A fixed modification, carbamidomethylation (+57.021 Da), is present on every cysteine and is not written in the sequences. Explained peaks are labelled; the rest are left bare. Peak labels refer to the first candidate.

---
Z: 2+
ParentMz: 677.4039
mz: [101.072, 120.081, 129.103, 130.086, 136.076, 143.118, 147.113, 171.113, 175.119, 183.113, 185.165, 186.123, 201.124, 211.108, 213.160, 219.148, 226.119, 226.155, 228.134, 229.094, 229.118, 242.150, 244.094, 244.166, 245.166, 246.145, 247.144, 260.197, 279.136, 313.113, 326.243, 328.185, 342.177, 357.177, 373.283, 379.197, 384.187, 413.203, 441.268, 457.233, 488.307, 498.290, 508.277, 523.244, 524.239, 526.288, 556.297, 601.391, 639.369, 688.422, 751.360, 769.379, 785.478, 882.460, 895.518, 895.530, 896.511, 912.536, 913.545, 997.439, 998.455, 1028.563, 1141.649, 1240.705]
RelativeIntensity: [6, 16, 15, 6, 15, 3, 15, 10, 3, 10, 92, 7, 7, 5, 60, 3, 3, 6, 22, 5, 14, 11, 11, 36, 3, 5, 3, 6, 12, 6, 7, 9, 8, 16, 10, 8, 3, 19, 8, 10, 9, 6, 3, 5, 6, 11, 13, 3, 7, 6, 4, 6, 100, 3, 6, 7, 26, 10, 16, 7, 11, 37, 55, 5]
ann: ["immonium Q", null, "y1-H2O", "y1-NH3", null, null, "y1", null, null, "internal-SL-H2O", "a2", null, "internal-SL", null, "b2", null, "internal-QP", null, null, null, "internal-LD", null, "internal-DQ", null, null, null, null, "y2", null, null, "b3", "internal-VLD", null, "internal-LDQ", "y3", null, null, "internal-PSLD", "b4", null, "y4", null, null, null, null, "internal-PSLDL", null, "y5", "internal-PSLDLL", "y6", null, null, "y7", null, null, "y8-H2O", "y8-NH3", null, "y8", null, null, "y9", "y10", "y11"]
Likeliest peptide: IVLDQPSLDLLK
Probability: 0.99
Competing matches: -
Modifications: none
Elemental formula: C62H108N14O19
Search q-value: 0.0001
Organism: Verticillium dahliae

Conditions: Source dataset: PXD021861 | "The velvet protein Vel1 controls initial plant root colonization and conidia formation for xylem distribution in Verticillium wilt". The biological source of the sample is Verticillium dahliae JR2. The sample: strain: JR2; material: mycelium; medium: potato dextrose medium; time: 72 h growth; extract: GFP-Trap affinity pull-down. Enzyme used for proteolysis: trypsin. Instrument for these spectra: Q Exactive HF. Processing: isotope clusters collapsed and converted to charge 1; other peaks left as measured.